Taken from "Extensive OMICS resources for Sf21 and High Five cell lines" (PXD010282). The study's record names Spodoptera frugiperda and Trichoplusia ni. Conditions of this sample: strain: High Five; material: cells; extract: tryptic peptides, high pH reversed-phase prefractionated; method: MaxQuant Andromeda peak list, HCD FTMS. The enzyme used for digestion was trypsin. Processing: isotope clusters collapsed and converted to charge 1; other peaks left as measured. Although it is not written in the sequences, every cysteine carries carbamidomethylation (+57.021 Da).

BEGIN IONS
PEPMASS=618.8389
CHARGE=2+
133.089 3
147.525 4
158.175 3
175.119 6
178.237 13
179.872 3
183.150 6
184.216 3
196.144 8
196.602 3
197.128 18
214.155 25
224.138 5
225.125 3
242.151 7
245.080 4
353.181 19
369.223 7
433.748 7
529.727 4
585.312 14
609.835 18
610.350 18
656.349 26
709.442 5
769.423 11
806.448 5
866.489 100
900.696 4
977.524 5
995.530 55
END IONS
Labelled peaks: {"175.119": "y1+", "585.312": "y5+", "656.349": "y6+", "866.489": "y8+", "433.748": "y8++", "995.530": "y9+", "242.151": "b2+", "977.524": "y9-H2O+", "224.138": "b2-H2O+", "225.125": "b2-NH3+", "353.181": "b3-H2O+", "806.448": "b8-H2O+", "214.155": "a2+", "609.835": "parent-H2O++"}
Shortlist:
1. QIEPIATATHR (confidence 99%)
PTMs: none
Precursor error: +0.8 ppm
Backbone bonds with an ion: 5 of 10
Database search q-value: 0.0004
Order not shown by the fragments: Q1-I2, P4-I5, T7-H10